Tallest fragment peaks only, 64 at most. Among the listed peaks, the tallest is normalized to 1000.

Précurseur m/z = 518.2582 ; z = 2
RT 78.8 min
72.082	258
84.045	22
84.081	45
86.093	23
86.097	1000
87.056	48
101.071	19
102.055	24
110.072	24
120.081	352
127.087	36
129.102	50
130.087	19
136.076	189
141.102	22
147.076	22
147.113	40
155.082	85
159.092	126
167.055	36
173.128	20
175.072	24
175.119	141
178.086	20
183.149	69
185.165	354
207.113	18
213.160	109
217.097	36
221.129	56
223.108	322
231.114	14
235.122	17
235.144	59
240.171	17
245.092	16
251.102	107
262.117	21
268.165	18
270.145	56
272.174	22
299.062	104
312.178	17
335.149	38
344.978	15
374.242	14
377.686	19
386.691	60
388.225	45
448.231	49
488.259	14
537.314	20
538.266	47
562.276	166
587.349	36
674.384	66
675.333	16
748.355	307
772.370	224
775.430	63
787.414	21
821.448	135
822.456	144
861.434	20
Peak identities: 175.12: y1+ +R, 335.15: y2+ +C(cam), 448.23: y3+ +L, 562.28: y4+ +N, 748.36: y5+ +W, 861.43: y6+ +I, 175.07: b2+ +SS, 270.15: b3-H2O+, 147.08: a2+, 86.10: immonium L/I, 87.06: immonium N, 159.09: immonium W
Peptide: SSIWNLC(cam)R
Certainty: 99%
Alternatives: none found
Chemical formula: C44H70N14O13S; Precursor error: +4.9 ppm; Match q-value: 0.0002; Protein match: Choline/ethanolamine transporter FLVCR1 (Flvcr1, B2RXV4)
Probable second peptide in the scan: LVFSNVNLK (2+, m/z 517.31): 147.11: y1+, 213.16: b2+, 374.24: y3+, 587.35: y5+, 674.38: y6+, 821.45: y7+

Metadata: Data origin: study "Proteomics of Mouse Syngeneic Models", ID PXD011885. The sample was prepared from Mus musculus. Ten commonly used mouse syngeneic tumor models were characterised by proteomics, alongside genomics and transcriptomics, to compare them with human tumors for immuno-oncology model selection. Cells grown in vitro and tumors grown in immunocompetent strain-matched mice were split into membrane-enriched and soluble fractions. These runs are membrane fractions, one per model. Sample details: strain: LLCsr; tumor type: lung cancer; extract: membrane-enriched fraction. The proteins had been digested by trypsin. Instrument: Q Exactive; fragmentation: HCD.